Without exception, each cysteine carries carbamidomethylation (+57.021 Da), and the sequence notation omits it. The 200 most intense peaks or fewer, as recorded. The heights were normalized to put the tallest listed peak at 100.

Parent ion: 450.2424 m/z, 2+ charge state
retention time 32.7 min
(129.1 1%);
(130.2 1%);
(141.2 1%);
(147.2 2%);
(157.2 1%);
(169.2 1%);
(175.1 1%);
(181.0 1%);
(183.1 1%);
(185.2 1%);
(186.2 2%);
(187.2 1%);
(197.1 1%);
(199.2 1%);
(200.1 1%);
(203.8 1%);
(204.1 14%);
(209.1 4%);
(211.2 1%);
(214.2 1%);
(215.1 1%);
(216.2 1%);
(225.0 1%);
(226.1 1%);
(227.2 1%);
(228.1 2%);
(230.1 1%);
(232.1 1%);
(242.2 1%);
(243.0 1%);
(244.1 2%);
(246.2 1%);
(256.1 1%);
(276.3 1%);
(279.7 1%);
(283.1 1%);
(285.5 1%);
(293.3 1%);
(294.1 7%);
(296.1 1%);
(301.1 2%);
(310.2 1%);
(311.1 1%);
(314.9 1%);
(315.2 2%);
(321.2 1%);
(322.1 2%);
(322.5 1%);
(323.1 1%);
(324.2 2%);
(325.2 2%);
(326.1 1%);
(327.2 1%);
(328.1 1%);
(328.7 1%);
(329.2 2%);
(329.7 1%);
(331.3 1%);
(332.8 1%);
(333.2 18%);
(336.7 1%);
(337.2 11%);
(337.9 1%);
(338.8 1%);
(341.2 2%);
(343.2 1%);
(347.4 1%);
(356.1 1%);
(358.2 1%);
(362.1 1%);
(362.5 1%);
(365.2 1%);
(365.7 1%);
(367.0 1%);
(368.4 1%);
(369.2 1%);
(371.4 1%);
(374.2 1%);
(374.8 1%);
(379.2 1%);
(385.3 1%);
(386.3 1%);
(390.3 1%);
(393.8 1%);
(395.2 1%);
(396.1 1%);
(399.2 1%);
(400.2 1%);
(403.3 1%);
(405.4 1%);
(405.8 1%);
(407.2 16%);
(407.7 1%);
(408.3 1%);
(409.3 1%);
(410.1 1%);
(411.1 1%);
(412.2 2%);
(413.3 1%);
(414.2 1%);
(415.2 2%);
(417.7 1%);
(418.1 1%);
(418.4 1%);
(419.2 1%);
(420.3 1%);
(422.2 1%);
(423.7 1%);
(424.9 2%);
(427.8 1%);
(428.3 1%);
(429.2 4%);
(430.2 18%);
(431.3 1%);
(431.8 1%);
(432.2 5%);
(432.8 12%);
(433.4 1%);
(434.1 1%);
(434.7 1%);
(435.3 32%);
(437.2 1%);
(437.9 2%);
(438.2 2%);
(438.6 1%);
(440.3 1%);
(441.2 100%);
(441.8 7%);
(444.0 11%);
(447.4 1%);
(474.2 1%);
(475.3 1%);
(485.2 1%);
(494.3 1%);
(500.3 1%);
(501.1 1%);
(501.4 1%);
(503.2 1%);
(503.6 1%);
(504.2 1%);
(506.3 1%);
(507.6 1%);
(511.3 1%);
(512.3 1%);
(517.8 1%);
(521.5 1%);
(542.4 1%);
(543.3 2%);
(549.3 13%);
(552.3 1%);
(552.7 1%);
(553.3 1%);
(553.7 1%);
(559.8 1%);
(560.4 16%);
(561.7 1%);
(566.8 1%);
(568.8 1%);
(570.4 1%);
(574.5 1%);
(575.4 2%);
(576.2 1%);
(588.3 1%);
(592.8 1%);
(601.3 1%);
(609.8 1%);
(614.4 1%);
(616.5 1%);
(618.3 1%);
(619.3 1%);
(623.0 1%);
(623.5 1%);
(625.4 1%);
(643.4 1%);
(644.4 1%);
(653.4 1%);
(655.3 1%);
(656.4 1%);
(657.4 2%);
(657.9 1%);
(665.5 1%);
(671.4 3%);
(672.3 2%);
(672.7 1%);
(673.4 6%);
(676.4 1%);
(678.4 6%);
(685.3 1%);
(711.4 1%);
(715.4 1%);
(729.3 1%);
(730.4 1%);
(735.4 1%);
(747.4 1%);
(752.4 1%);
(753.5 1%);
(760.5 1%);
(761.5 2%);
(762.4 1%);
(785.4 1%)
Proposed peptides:
#1 EPLLNEGK	0.98
PTMs: none | Molecular formula: C39H66N10O14 | Calculated mass: 898.4760 Da | Protein match: Major facilitator superfamily (MFS) profile domain-containing protein (AB1Y20_015882, A0AB34K1R0) | Position in protein: 4-11 | Observed mass: 898.470 Da | Residues the ladder does not order: E1-P2, L4-N5, G7-K8
What each peak is: 204.1 y2; 209.1 b2-H2O; 315.2 y3-H2O; 322.1 b3-H2O; 333.2 y3; 337.2 y6 2+; 429.2 y4-H2O; 430.2 y4-NH3; 431.3 y4-NH3 isotope; 435.3 b4-H2O; 441.2 p-H2O 2+; 543.3 y5-NH3; 549.3 b5-H2O; 560.4 y5; 673.4 y6; 678.4 b6-H2O

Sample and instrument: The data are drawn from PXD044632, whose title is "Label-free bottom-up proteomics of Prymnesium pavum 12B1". The sample analysed here came from Prymnesium parvum. The sample: strain: 12B1; material: lyophilized cell pellet; extract: tryptic peptides (urea/SDS lysate). Protein digestion was performed with trypsin. Data were collected with CID fragmentation on Orbitrap Fusion. Expect fragment mass errors of up to 0.5 m/z.